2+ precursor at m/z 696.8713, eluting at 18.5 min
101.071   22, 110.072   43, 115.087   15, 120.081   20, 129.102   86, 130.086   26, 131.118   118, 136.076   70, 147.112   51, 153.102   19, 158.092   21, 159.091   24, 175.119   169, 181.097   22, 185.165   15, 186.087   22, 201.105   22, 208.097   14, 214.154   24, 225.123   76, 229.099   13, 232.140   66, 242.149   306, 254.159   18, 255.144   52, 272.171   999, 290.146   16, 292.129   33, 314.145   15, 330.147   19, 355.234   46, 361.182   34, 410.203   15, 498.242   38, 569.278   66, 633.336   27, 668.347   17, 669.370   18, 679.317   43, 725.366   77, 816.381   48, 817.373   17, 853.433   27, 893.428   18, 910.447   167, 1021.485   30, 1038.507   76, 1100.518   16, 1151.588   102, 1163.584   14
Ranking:
  LQLQGQGVAHADR, 99%
Modifications: none; Chemical formula: C58H97N21O19; Calculated monoisotopic mass: 1391.7270 Da; Precursor error: +0.8 ppm; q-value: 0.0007; Precursor neutral mass: 1391.728 Da; Stretches of unproven order: L1-Q2
Annotation: b2 (242.15), y1 (175.12), y9 (910.45), y11 (1151.59), y7 (725.37), y10 (1038.51), b2-NH3 (225.12), y5 (569.28), b3 (355.23), Imm-H (110.07), y4 (498.24), y3 (361.18), y10-NH3 (1021.49), y8 (853.43), a2 (214.15), Imm-Q (101.07), int(QG) (186.09), y1-NH3 (158.09), y9-NH3 (893.43), y6 (668.35), y2 (290.15), int(QGQ) (314.15)

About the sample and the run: The analysed material came from Prorocentrum donghaiense. Sample conditions: material: cells (field phytoplankton); setting: coastal sea, dinoflagellate bloom area; extract: tryptic peptides, high-pH reversed-phase fraction. Proteins were subjected to digestion with trypsin. For these measurements the instrument was Q Exactive HF and fragmentation was done by HCD.